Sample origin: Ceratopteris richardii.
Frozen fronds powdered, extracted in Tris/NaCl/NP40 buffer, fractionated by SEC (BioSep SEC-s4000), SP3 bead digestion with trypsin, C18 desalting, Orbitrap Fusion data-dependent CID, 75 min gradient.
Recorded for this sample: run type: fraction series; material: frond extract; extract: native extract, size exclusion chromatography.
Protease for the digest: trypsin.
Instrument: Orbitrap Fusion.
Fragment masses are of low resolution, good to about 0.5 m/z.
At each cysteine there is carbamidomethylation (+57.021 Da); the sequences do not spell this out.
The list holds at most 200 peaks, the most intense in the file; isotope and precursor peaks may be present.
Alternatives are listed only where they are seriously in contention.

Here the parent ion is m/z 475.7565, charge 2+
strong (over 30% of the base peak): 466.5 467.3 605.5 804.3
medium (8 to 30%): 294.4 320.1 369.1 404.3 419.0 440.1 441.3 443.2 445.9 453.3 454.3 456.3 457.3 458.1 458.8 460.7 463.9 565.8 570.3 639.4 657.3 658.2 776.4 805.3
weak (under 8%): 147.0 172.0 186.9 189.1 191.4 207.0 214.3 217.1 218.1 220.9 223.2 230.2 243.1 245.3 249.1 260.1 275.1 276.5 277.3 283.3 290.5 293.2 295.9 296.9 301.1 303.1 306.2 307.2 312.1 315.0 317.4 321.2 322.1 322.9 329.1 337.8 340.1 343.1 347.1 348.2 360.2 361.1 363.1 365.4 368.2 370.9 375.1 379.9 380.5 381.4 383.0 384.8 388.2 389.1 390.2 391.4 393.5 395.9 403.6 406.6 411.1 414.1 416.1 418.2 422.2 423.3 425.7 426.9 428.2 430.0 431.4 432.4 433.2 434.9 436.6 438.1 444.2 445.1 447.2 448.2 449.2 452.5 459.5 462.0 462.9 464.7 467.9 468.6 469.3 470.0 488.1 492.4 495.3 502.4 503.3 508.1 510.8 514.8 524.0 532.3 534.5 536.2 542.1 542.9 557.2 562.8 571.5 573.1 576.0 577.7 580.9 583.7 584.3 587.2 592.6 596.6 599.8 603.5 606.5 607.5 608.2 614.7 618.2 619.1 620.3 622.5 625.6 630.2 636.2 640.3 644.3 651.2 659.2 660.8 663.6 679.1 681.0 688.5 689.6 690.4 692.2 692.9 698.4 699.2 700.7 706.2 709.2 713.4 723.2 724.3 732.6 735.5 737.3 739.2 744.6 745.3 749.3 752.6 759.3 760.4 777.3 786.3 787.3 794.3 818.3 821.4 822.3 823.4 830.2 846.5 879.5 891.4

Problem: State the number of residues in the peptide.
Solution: The peptide has 8 residues.

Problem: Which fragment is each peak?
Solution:
369.1 y6²⁺
343.1 b3 +RGE
456.3 b4 +I
570.3 b5 +N
657.3 b6 +S
804.3 b7 +F
639.4 b6-H2O
776.4 y7-H2O or a7
466.5 p-H2O²⁺
571.5 b5 13C
658.2 b6 13C
805.3 b7 13C

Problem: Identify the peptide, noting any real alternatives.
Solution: RGEINSFK (99%)